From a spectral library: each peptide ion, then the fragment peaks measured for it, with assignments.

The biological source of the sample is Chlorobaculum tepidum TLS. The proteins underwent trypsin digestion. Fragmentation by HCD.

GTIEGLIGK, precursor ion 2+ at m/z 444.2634
186.123 (14) [y2-H2O]
187.071 (9)
187.144 (16)
199.180 (33)
200.139 (11)
201.087 (9)
204.134 (62) [y2]
215.139 (18)
218.150 (86)
226.118 (9)
226.155 (19)
227.175 (31)
231.097 (9)
233.165 (11)
243.134 (9)
244.165 (48) [y5^2]
254.150 (20) [b3-H2O]
257.160 (15)
270.180 (9)
272.172 (12)
284.124 (16)
298.138 (7)
298.213 (6)
300.155 (35) [int IEG]
302.135 (17)
317.218 (39) [y3]
328.152 (6)
331.234 (15)
359.029 (100)
385.244 (16)
413.240 (13) [int IEGL]
419.449 (6)
426.196 (6)
427.266 (15)
487.324 (42) [y5]
598.357 (20) [y6-H2O]
616.367 (49) [y6]
627.288 (13)
657.403 (11)
729.450 (26) [y7]
P(correct): 0.99

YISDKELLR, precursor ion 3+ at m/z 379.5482
187.071 (10)
197.128 (12)
199.107 (7)
201.123 (12) [int IS]
215.139 (9) [int EL-CO]
226.119 (21)
227.102 (7)
233.164 (22)
240.134 (8)
242.186 (6)
243.134 (7) [int EL]
244.128 (7) [int DK]
249.098 (9)
249.159 (55) [a2]
254.150 (7)
260.197 (8)
262.140 (11)
267.109 (19)
271.176 (18) [y2-NH3]
272.174 (7)
288.203 (25) [y2]
315.178 (12)
321.202 (11) [y5-NH3^2]
329.715 (18) [y5^2]
362.183 (7)
368.157 (13)
375.224 (8)
401.287 (66) [y3]
430.746 (17) [y7^2]
442.277 (8)
460.204 (9) [int SDKE]
499.299 (49)
512.318 (18) [y4-H2O]
530.330 (100) [y4]
557.321 (17)
573.336 (9)
646.367 (34)
658.424 (43) [y5]
773.451 (18) [y6]
860.483 (27) [y7]
P(correct): 0.99

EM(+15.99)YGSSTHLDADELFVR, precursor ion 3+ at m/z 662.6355
195.076 (43)
196.060 (38)
197.128 (50)
199.180 (36)
213.087 (30) [b2-CH4SO]
215.139 (80)
221.092 (20)
225.123 (31)
242.150 (24)
243.134 (28)
259.075 (63) [b2-H2O]
269.124 (19)
277.085 (21) [b2]
354.167 (26)
355.234 (22)
495.768 (53)
534.341 (20) [y4]
540.807 (26)
579.788 (29)
607.813 (29) [y10^2]
611.789 (33)
612.288 (35)
642.384 (35)
643.786 (26)
773.878 (36) [y14^2]
778.408 (19) [y6]
807.894 (25)
839.897 (25)
849.445 (41) [y7]
855.410 (51) [y15^2]
857.471 (65)
926.532 (22)
964.474 (100) [y8]
970.555 (43)
990.528 (34)
1041.472 (33)
1077.557 (63) [y9]
1098.615 (21)
1188.538 (32)
1214.609 (23) [y10]
P(correct): 0.99

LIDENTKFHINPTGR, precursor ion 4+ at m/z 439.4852
181.061 (15)
183.113 (17)
183.149 (11)
199.180 (83) [a2]
215.624 (18) [y4^2]
217.082 (34) [int DE-CO]
226.118 (11)
227.175 (16) [b2]
228.134 (9) [int IN]
229.118 (11) [int ID]
237.123 (10)
244.165 (16)
245.076 (23) [int DE]
255.618 (12)
285.134 (14) [int FH]
333.188 (15) [y3]
341.218 (20)
359.120 (10) [int DEN]
397.717 (22) [y7^2]
422.702 (9)
430.241 (100) [y4]
444.292 (20)
513.350 (13)
515.318 (11)
544.284 (69) [y5]
579.318 (21)
585.823 (20) [y10^2]
643.347 (12)
657.369 (49) [y6]
698.362 (10) [y12-H2O^2]
707.367 (17) [y12^2]
723.488 (40)
735.333 (9)
764.880 (20) [y13^2]
765.385 (26) [y13^2 isotope]
794.426 (48) [y7]
795.440 (11)
844.396 (11)
872.392 (16)
941.495 (40) [y8]
P(correct): 0.99

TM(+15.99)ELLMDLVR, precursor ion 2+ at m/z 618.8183
185.092 (29) [b2-CH4SO]
185.129 (7)
185.164 (17)
197.127 (11)
201.123 (14)
214.053 (35)
246.032 (9)
249.090 (48) [b2]
257.160 (8) [y2-NH3]
277.086 (10) [int M(+15.99)E]
303.098 (10)
314.135 (16) [b3-CH4SO]
350.136 (17) [a3]
360.159 (13) [int LMD]
360.922 (9)
378.133 (39) [b3]
387.271 (29) [y3]
390.167 (9) [int M(+15.99)EL]
476.260 (15)
491.211 (11)
501.822 (8)
502.301 (12) [y4]
506.246 (16)
587.810 (18)
633.338 (42) [y5]
738.358 (13)
746.422 (74) [y6]
815.008 (11)
844.450 (14)
851.440 (10)
859.506 (42) [y7]
970.541 (11) [y8-H2O]
988.549 (100) [y8]
1002.602 (11)
P(correct): 0.99